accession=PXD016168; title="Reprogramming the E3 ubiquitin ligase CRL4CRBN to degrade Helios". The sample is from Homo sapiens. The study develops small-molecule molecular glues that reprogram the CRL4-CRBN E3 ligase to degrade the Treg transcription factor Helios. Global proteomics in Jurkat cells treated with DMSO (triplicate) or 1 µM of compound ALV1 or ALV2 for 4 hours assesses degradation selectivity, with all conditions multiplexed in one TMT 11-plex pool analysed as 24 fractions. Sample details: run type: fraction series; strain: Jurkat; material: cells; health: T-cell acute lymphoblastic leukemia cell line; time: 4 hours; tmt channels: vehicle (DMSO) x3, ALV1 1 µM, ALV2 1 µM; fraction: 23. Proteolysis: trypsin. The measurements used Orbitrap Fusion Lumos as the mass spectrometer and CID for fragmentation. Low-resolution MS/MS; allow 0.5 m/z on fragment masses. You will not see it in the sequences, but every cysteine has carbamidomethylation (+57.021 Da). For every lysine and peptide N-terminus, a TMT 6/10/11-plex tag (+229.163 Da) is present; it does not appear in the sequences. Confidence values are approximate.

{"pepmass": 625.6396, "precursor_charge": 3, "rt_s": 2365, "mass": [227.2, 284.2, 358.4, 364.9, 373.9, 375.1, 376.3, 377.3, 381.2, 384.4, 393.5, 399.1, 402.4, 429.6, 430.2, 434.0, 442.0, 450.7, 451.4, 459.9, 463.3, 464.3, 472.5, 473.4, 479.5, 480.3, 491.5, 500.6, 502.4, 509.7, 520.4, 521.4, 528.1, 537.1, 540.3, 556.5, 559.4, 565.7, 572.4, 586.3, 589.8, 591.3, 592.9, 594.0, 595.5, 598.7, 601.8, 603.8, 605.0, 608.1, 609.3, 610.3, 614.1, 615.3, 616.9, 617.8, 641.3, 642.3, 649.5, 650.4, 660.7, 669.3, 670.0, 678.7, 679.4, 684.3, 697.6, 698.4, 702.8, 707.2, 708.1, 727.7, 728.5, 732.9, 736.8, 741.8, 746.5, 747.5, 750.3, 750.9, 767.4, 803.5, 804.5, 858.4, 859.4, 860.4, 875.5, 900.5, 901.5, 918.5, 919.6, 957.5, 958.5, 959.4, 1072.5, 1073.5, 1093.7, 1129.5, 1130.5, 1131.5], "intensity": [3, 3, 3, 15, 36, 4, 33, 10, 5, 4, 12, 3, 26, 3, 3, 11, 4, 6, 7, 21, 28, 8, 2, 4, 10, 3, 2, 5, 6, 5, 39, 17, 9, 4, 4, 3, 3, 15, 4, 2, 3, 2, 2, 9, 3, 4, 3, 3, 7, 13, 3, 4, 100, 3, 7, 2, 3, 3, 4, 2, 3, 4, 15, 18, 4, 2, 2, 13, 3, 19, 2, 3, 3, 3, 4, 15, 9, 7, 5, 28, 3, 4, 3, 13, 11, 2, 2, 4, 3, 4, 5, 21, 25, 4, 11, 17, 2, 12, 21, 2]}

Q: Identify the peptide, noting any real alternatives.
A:
* M[+15.9949]YTGCVDGPEGSK | very high

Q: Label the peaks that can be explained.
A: 614.1 is b9++, 520.4 is y3, 373.9 is y5++, 376.3 is y1, 463.3 is y2, 402.4 is y6++, 459.9 is y7++, 957.5 is b6, 707.2 is b11++, 678.7 is b10++, 521.4 is y3 iso1, 565.7 is b8++, 858.4 is b5, 698.4 is b4, 1129.5 is b8, 393.5 is y6-H2O++, 1072.5 is b7, 479.5 is b6++, 746.5 is y5, 464.3 is y2 iso1, 502.4 is y3-H2O, 918.5 is y7, 803.5 is y6, 649.5 is y4, 540.3 is b2, 641.3 is b3, 650.4 is y4 iso1

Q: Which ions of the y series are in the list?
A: y1, y2, y3, y4, y5, y6 and y7.